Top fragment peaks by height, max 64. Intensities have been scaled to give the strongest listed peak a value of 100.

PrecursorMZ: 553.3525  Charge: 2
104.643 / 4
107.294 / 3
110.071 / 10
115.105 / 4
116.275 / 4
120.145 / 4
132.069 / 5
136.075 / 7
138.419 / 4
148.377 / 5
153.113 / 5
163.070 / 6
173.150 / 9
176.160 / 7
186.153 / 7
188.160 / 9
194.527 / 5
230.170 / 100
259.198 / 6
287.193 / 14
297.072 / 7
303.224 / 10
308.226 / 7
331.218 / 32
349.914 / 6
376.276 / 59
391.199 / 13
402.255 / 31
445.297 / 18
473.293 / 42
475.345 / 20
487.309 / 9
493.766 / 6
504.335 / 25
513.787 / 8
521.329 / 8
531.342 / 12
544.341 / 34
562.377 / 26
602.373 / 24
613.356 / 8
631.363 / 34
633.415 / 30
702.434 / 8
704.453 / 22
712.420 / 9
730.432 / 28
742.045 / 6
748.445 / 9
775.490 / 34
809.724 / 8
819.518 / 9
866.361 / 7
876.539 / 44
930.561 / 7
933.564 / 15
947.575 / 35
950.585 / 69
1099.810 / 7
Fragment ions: 376.276 is y1+; 475.345 is y2+; 562.377 is y3+; 633.415 is y4+; 704.453 is y5+; 775.490 is y6+; 331.218 is b1+; 402.255 is b2+; 473.293 is b3+; 631.363 is b5+; 730.432 is b6+; 613.356 is b5-H2O+; 712.420 is b6-H2O+; 303.224 is a1+; 445.297 is a3+; 702.434 is a6+; 230.170 is intact tag
Putative peptide: (+229.16)-TAAASVK(+229.16) - 0.99
Modifications: a TMT 6/10/11-plex tag on the N-terminus and a TMT 6/10/11-plex tag on K7 | Theoretical neutral mass: 1104.6909 Da | Error: -0.4 ppm | Species: Canis lupus | Residues whose order the peaks leave open: none

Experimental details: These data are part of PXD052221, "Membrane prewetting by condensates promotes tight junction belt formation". Sample species: Canis lupus familiaris. Sample details: strain: MDCK-II. Enzyme used for proteolysis: trypsin. The instrument was Orbitrap Fusion Lumos.